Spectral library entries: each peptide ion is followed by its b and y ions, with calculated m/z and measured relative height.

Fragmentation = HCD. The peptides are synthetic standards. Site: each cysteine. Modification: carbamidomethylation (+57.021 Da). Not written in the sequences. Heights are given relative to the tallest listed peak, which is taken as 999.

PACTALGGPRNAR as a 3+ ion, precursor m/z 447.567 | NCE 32
{"mz": 169.097, "i": 133} b2
{"mz": 175.119, "i": 60} y1
{"mz": 246.156, "i": 9} y2
{"mz": 329.128, "i": 35} b3
{"mz": 335.691, "i": 6} y6++
{"mz": 360.199, "i": 12} y3
{"mz": 364.202, "i": 32} y7++
{"mz": 420.744, "i": 38} y8++
{"mz": 430.175, "i": 9} b4
{"mz": 456.262, "i": 127} y9++
{"mz": 501.213, "i": 15} b5
{"mz": 506.786, "i": 294} y10++
{"mz": 586.801, "i": 841} y11++
{"mz": 622.320, "i": 999} y12++
{"mz": 727.396, "i": 9} y7

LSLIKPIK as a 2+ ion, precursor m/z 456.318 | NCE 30
{"mz": 147.113, "i": 487} y1
{"mz": 201.123, "i": 610} b2
{"mz": 260.197, "i": 98} y2
{"mz": 299.718, "i": 27} y5++
{"mz": 314.207, "i": 159} b3
{"mz": 356.260, "i": 633} y6++
{"mz": 357.250, "i": 720} y3
{"mz": 399.776, "i": 999} y7++
{"mz": 427.292, "i": 54} b4
{"mz": 485.345, "i": 522} y4
{"mz": 598.429, "i": 592} y5
{"mz": 652.439, "i": 78} b6
{"mz": 711.513, "i": 676} y6
{"mz": 765.523, "i": 122} b7
{"mz": 798.545, "i": 874} y7

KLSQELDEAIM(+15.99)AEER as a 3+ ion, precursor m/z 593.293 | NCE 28
{"mz": 175.119, "i": 62} y1
{"mz": 242.186, "i": 26} b2
{"mz": 252.624, "i": 7} y4++
{"mz": 293.663, "i": 8} b5++
{"mz": 304.162, "i": 107} y2
{"mz": 326.142, "i": 170} y5++
{"mz": 329.218, "i": 15} b3
{"mz": 350.205, "i": 11} b6++
{"mz": 382.684, "i": 284} y6++
{"mz": 407.719, "i": 42} b7++
{"mz": 418.203, "i": 41} y7++
{"mz": 433.204, "i": 158} y3
{"mz": 457.277, "i": 23} b4
{"mz": 472.240, "i": 123} b8++
{"mz": 482.724, "i": 10} y8++
{"mz": 504.241, "i": 537} y4
{"mz": 507.759, "i": 121} b9++
{"mz": 540.237, "i": 8} y9++
{"mz": 564.301, "i": 41} b10++
{"mz": 586.320, "i": 128} b5
{"mz": 637.818, "i": 38} b11++
{"mz": 651.277, "i": 999} y5
{"mz": 673.337, "i": 14} b12++
{"mz": 699.404, "i": 100} b6
{"mz": 764.361, "i": 286} y6
{"mz": 814.430, "i": 142} b7
{"mz": 835.398, "i": 99} y7
{"mz": 943.473, "i": 252} b8
{"mz": 964.440, "i": 25} y8
{"mz": 1014.510, "i": 571} b9
{"mz": 1079.467, "i": 31} y9
{"mz": 1127.594, "i": 101} b10

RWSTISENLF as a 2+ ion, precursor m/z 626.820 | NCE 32
{"mz": 166.086, "i": 250} y1
{"mz": 279.170, "i": 93} y2
{"mz": 322.679, "i": 5} b5++
{"mz": 343.188, "i": 27} b2
{"mz": 366.195, "i": 18} b6++
{"mz": 430.220, "i": 23} b3
{"mz": 430.717, "i": 6} b7++
{"mz": 487.738, "i": 13} b8++
{"mz": 531.267, "i": 120} b4
{"mz": 544.280, "i": 118} b9++
{"mz": 644.352, "i": 396} b5
{"mz": 731.383, "i": 190} b6
{"mz": 860.426, "i": 445} b7
{"mz": 974.469, "i": 999} b8
{"mz": 1087.553, "i": 94} b9

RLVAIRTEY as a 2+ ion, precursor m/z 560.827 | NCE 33
{"mz": 182.081, "i": 499} y1
{"mz": 270.192, "i": 89} b2
{"mz": 277.195, "i": 26} b5++
{"mz": 311.124, "i": 27} y2
{"mz": 355.245, "i": 583} b6++
{"mz": 369.261, "i": 131} b3
{"mz": 405.769, "i": 165} b7++
{"mz": 412.171, "i": 56} y3
{"mz": 440.298, "i": 327} b4
{"mz": 470.290, "i": 999} b8++
{"mz": 553.382, "i": 610} b5
{"mz": 568.273, "i": 66} y4
{"mz": 681.357, "i": 86} y5
{"mz": 752.394, "i": 356} y6
{"mz": 851.462, "i": 745} y7
{"mz": 964.546, "i": 767} y8

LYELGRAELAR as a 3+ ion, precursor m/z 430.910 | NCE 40
{"mz": 175.119, "i": 999} y1
{"mz": 246.156, "i": 147} y2
{"mz": 277.155, "i": 53} b2
{"mz": 359.240, "i": 120} y3
{"mz": 386.725, "i": 101} y7++
{"mz": 402.224, "i": 48} b7++
{"mz": 443.267, "i": 435} y8++
{"mz": 488.283, "i": 78} y4
{"mz": 507.788, "i": 596} y9++
{"mz": 559.320, "i": 236} y5
{"mz": 589.320, "i": 438} y10++
{"mz": 932.484, "i": 54} b8

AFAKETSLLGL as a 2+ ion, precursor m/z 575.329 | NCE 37
{"mz": 132.102, "i": 670} y1
{"mz": 189.123, "i": 999} y2
{"mz": 219.113, "i": 218} b2
{"mz": 290.150, "i": 81} b3
{"mz": 302.207, "i": 90} y3
{"mz": 418.245, "i": 50} b4
{"mz": 547.287, "i": 120} b5
{"mz": 648.335, "i": 110} b6
{"mz": 735.367, "i": 254} b7
{"mz": 848.451, "i": 428} b8
{"mz": 860.509, "i": 39} y8
{"mz": 931.546, "i": 41} y9
{"mz": 961.535, "i": 33} b9
{"mz": 1018.557, "i": 19} b10

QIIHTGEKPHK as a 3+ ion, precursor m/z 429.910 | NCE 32
{"mz": 147.113, "i": 494} y1
{"mz": 284.172, "i": 260} y2
{"mz": 381.224, "i": 923} y3
{"mz": 398.719, "i": 417} y7++
{"mz": 467.249, "i": 999} y8++
{"mz": 523.791, "i": 422} y9++
{"mz": 571.309, "i": 245} b10++
{"mz": 695.383, "i": 430} y6
{"mz": 796.431, "i": 665} y7

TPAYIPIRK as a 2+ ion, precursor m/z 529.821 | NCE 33
{"mz": 147.113, "i": 15} y1
{"mz": 199.108, "i": 264} b2
{"mz": 257.179, "i": 16} y4++
{"mz": 270.145, "i": 288} b3
{"mz": 303.214, "i": 20} y2
{"mz": 313.721, "i": 12} y5++
{"mz": 395.253, "i": 13} y6++
{"mz": 416.298, "i": 15} y3
{"mz": 430.771, "i": 35} y7++
{"mz": 433.208, "i": 172} b4
{"mz": 456.769, "i": 20} b8++
{"mz": 479.298, "i": 395} y8++
{"mz": 513.351, "i": 999} y4
{"mz": 546.292, "i": 36} b5
{"mz": 626.435, "i": 379} y5
{"mz": 789.498, "i": 491} y6
{"mz": 860.535, "i": 503} y7
{"mz": 957.588, "i": 54} y8

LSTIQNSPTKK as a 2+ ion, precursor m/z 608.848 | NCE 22
{"mz": 147.113, "i": 241} y1
{"mz": 201.123, "i": 130} b2
{"mz": 275.208, "i": 37} y2
{"mz": 302.171, "i": 161} b3
{"mz": 401.725, "i": 39} y7++
{"mz": 415.255, "i": 130} b4
{"mz": 458.267, "i": 155} y8++
{"mz": 473.308, "i": 191} y4
{"mz": 508.790, "i": 999} y9++
{"mz": 535.796, "i": 34} b10++
{"mz": 543.314, "i": 130} b5
{"mz": 552.306, "i": 539} y10++
{"mz": 560.340, "i": 152} y5
{"mz": 657.357, "i": 82} b6
{"mz": 674.383, "i": 367} y6
{"mz": 744.389, "i": 83} b7
{"mz": 802.442, "i": 678} y7
{"mz": 915.526, "i": 220} y8
{"mz": 942.489, "i": 64} b9
{"mz": 1016.573, "i": 226} y9
{"mz": 1070.584, "i": 160} b10

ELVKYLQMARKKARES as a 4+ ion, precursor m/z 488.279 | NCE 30
{"mz": 106.050, "i": 27} y1
{"mz": 243.134, "i": 36} b2
{"mz": 295.666, "i": 20} y5++
{"mz": 317.184, "i": 5} b5++
{"mz": 359.538, "i": 45} y9+++
{"mz": 359.714, "i": 5} y6++
{"mz": 402.224, "i": 48} y10+++
{"mz": 437.764, "i": 27} y7++
{"mz": 439.919, "i": 41} y11+++
{"mz": 462.231, "i": 29} y4
{"mz": 470.297, "i": 19} b4
{"mz": 473.283, "i": 289} y8++
{"mz": 494.273, "i": 72} y12+++
{"mz": 536.972, "i": 492} y13+++
{"mz": 538.794, "i": 999} b9++
{"mz": 538.803, "i": 999} y9++
{"mz": 569.994, "i": 408} y14+++
{"mz": 590.326, "i": 23} y5
{"mz": 602.833, "i": 663} y10++
{"mz": 607.689, "i": 55} y15+++
{"mz": 615.689, "i": 7} b15+++
{"mz": 659.375, "i": 132} y11++
{"mz": 718.421, "i": 12} y6
{"mz": 740.906, "i": 347} y12++
{"mz": 746.445, "i": 16} b6
{"mz": 804.954, "i": 33} y13++

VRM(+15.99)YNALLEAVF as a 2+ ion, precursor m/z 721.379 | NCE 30
{"mz": 166.086, "i": 259} y1
{"mz": 256.177, "i": 28} b2
{"mz": 265.155, "i": 402} y2
{"mz": 336.192, "i": 30} y3
{"mz": 376.181, "i": 234} b6++
{"mz": 403.212, "i": 13} b3
{"mz": 432.723, "i": 730} b7++
{"mz": 465.234, "i": 23} y4
{"mz": 489.266, "i": 998} b8++
{"mz": 553.787, "i": 982} b9++
{"mz": 589.305, "i": 196} b10++
{"mz": 680.318, "i": 67} b5
{"mz": 751.356, "i": 409} b6
{"mz": 864.440, "i": 999} b7
{"mz": 977.524, "i": 339} b8
{"mz": 1106.566, "i": 300} b9
{"mz": 1177.603, "i": 664} b10
{"mz": 1276.672, "i": 40} b11